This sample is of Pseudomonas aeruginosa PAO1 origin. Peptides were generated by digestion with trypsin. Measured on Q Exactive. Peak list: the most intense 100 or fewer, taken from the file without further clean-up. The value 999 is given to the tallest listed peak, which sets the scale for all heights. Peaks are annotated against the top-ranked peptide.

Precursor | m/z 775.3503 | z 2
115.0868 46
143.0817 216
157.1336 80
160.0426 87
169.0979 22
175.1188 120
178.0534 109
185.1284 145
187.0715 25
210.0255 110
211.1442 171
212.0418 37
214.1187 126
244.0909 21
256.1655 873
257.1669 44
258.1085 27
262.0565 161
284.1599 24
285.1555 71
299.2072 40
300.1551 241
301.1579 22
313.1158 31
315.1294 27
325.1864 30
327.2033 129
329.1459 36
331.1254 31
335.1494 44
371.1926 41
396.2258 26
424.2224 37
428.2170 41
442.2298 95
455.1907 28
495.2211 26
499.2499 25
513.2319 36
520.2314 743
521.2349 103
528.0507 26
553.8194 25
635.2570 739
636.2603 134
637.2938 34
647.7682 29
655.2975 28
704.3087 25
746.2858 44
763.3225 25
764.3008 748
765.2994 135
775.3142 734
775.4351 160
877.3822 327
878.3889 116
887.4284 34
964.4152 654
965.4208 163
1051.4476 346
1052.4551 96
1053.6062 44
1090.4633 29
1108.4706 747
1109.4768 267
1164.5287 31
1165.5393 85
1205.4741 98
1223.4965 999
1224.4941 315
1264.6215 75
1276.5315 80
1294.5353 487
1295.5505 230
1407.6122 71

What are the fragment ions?
y11 1223.4965
b3 256.1655
y6 764.3008
y10 1108.4706
y4 520.2314
y5 635.2570
y8 964.4152
y12 1294.5353
y9 1051.4476
y7 877.3822
y11 isotope 1224.4941
y10 isotope 1109.4768
int. LAD 300.1551
b2 143.0817
y8 isotope 965.4208
int. AL 185.1284
y6 isotope 765.2994
y5 isotope 636.2603
b4 327.2033
y1 175.1188
y7 isotope 878.3889
y4 isotope 521.2349
y9 isotope 1052.4551
b5 442.2298
y12-H2O 1276.5315
int. AL-CO 157.1336
y13 1407.6122
a2 115.0868
b3 isotope 257.1669
y2 335.1494
y6-H2O 746.2858
int. ALAD 371.1926
a4 299.2072
b5-H2O 424.2224
int. ADGS 331.1254
y12(2+) 647.7682
y10-H2O 1090.4633
int. AD 187.0715
y13(2+) 704.3087
b6 499.2499
int. LAD isotope 301.1579
int. ADG 244.0909

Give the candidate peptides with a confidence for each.
AALADGSSLEN[Deamidated]GQC[Carbamidomethyl]R
Confidence: 99%

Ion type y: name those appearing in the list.
y1, y2, y4, y5, y6, y7, y8, y9, y10, y11, y12 and y13.